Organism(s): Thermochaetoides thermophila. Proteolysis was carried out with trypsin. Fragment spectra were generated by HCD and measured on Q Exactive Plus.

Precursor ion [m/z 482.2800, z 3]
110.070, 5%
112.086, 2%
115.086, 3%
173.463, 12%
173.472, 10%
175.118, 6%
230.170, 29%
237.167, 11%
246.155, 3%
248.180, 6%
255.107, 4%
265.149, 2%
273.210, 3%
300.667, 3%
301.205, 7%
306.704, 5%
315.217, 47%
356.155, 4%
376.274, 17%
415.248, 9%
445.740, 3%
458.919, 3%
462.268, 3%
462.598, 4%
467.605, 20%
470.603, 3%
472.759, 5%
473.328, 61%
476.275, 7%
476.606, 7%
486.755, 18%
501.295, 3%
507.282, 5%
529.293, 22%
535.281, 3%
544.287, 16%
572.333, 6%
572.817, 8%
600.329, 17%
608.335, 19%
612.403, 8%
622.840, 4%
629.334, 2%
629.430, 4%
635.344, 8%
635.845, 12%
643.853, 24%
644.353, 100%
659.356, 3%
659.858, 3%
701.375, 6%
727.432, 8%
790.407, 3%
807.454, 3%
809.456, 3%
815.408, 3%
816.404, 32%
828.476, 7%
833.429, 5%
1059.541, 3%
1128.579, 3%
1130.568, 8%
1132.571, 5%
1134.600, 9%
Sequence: [TMT6plex]-ANNATDRPK[TMT6plex]
How sure: 99%
Modifications: a TMT 6/10/11-plex tag on the N-terminus and a TMT 6/10/11-plex tag on K9; Chemical formula: C55[13C]8H107N17[15N]2O19; Cleavages seen: 8 of 8; Species: Chaetomium thermophilum; Stretches of unproven order: none
Ions assigned: 112.09 immonium R-NH3 | 230.17 whole tag | 237.17 y2++ | 273.21 a1 | 301.21 b1 | 306.70 y3-NH3++ | 315.22 y3++ | 376.27 y1 | 415.25 b2 | 473.33 y2 | 476.28 parent-H2O+++ | 476.61 parent-NH3+++ | 486.76 b7++ | 501.30 a3 | 507.28 y7-NH3++ | 529.29 b3 | 535.28 b8++ | 572.33 a4 | 572.82 y8++ | 600.33 b4 | 612.40 y3-NH3 | 629.43 y3 | 701.38 b5 | 727.43 y4-NH3 | 816.40 b6 | 828.48 y5-NH3